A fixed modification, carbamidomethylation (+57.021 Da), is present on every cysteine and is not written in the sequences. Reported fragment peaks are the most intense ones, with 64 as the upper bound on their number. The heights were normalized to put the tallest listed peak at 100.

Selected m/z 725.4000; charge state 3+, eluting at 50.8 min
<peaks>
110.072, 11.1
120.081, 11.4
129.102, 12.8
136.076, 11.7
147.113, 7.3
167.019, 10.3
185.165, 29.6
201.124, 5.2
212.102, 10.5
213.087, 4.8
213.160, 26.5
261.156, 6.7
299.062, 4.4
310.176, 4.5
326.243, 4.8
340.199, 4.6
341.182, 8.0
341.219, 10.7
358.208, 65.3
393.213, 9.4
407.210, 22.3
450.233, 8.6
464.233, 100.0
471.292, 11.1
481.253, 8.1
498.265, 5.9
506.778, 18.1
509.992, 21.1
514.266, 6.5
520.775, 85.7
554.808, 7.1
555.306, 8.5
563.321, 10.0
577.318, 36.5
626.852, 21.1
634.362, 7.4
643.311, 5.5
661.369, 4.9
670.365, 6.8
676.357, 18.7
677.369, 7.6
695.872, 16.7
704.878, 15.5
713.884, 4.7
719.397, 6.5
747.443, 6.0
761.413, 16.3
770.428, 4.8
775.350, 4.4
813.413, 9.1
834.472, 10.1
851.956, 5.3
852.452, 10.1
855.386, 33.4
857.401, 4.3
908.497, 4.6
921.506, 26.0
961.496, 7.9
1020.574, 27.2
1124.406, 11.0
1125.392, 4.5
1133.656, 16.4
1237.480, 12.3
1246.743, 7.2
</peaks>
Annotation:
| m/z | ion |
|---|---|
| 147.113 | y1 +K |
| 261.156 | y2 +N |
| 358.208 | y3 +P |
| 471.292 | y4 +L |
| 634.362 | y5 +Y |
| 747.443 | y6 +L |
| 834.472 | y7 +S |
| 921.506 | y8 +S |
| 1020.574 | y9 +V |
| 1133.656 | y10 +L |
| 1246.743 | y11 +L |
| 676.357 | b6 |
| 813.413 | b7 +H |
| 407.210 | b7²⁺ |
| 464.233 | b8²⁺ +N |
| 520.775 | b9²⁺ +L |
| 577.318 | b10²⁺ +L |
| 626.852 | b11²⁺ +V |
| 670.365 | b12²⁺ +S |
| 713.884 | b13²⁺ +S |
| 770.428 | b14²⁺ +L |
| 851.956 | b15²⁺ +Y |
| 908.497 | b16²⁺ +L |
| 129.102 | y1-H2O |
| 340.199 | y3-H2O |
| 341.182 | y3-NH3 |
| 661.369 | b12-H2O²⁺ |
| 704.878 | b13-H2O²⁺ |
| 761.413 | b14-H2O²⁺ |
| 719.397 | precursor-NH3³⁺ |
| 185.165 | internal-LV-CO |
| 201.124 | internal-SL |
| 212.102 | internal-PN |
| 213.160 | internal-LV |
| 326.243 | internal-LLV |
| 341.219 | internal-NLL |
| 110.072 | H immonium |
| 120.081 | F immonium |
| 136.076 | Y immonium |
| 852.452 | b15²⁺ M+1 |
Candidates, best first:
1. RFPAFGHNLLVSSLYLPNK as its M+1 isotope	probable
Molecular formula: C103H157N27O25
Calculated monoisotopic mass: 2172.1844 Da
Bond coverage: 13 of 18
From protein: Kelch-like protein 42 (KLHL42, Q9P2K6)
Position in protein: 484-502
Organism: Homo sapiens
Neutral mass: 2173.178 Da (M+1 peak)

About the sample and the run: The sample originates from Homo sapiens. Digestion enzyme: trypsin. Peptide fragmentation: HCD.